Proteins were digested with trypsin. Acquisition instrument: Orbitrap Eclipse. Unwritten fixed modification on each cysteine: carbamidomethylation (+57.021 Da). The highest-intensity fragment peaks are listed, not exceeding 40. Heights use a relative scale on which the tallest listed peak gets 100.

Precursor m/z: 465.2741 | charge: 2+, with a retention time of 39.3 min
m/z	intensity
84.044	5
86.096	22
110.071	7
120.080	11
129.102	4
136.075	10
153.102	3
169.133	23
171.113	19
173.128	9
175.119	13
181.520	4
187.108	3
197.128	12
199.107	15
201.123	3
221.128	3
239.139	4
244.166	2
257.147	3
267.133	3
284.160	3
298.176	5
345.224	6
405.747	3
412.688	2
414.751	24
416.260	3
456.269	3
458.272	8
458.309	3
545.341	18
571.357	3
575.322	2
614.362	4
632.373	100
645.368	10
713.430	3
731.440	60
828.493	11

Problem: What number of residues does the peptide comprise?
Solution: 9 amino acid residues.

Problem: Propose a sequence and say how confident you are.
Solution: TPVSSLGIR [99%]

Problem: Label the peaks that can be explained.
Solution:
mz,ion
175.119,y1+
345.224,y3+
458.309,y4+
545.341,y5+
632.373,y6+
731.440,y7+
828.493,y8+
414.751,y8++
199.107,b2+
298.176,b3+
614.362,y6-H2O+
713.430,y7-H2O+
405.747,y8-H2O++
171.113,a2+
456.269,prec-H2O++
169.133,int. PV-CO
173.128,int. SL-CO
187.108,int. VS
197.128,int. PV
201.123,int. SL
284.160,int. PVS
86.096,imm(L/I)

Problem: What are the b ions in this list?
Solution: b2 and b3.

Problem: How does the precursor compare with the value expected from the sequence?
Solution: Calculated m/z: 465.2744; error: -0.6 ppm.